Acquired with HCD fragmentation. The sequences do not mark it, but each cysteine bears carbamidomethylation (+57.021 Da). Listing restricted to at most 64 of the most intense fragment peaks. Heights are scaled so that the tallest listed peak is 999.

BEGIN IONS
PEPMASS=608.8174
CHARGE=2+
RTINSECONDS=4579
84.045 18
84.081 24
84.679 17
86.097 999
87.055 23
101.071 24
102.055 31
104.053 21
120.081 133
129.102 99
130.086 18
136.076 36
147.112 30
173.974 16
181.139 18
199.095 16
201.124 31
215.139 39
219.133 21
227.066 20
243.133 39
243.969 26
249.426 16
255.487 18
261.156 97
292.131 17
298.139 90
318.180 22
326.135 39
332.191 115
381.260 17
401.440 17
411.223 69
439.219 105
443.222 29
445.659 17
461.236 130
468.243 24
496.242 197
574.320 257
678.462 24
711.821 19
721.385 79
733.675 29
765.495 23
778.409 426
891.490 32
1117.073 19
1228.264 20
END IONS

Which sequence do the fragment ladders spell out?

With a charge of 2+, the precursor at m/z 608.8174 amounts to 1215.620 Da as a neutral molecule.

y ions in order from the C-terminus, measured from water plus a proton (19.018):
y1 147.112: +128.094 = K
y2 261.156: +114.044 = N
y3 332.191: +71.035 = A
y4 461.236: +129.045 = E
y5 574.320: +113.084 = L/I
y6 721.385: +147.065 = F
y7 778.409: +57.024 = G
y8 891.490: +113.081 = L/I
Whole peptide (MH+) minus the last y ion: 325.14 = a gap, not read here

b series, reading in from the N-terminus, initial value a proton (1.007):
b? 227.066: +226.059 = a gap, not read here
b? 326.135: +99.069 = V
b? 439.219: +113.084 = L/I
b? 496.242: +57.023 = G

Reading, N- to C-terminus: {226.059}VLGFLEANK (unresolved stretches are given as masses). Each L may be isoleucine.

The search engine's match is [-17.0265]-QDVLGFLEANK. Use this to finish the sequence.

[-17.0265]-QD weighs 226.059, for the gap of 226.059.
Calculated mass 1215.614 Da; observed 1215.620 Da.

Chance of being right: 99%
Ion assignments:
m/z 86.097: Imm-L/I
m/z 778.409: y7
m/z 574.320: y5
m/z 496.242: b5
m/z 120.081: Imm-F
m/z 461.236: y4
m/z 332.191: y3
m/z 439.219: b4
m/z 129.102: y1-H2O
m/z 261.156: y2
m/z 298.139: a3
m/z 721.385: y6
m/z 411.223: a4
m/z 243.133: LE internal
m/z 215.139: LE-CO internal
m/z 326.135: b3
m/z 891.490: y8
m/z 102.055: Imm-E
m/z 147.112: y1
m/z 443.222: y4-H2O
m/z 101.071: Imm-Q
m/z 84.081: Imm-K-NH3
m/z 468.243: a5
m/z 87.055: Imm-N
m/z 318.180: LGF internal
m/z 227.066: b2
m/z 84.045: a1
m/z 130.086: y1-NH3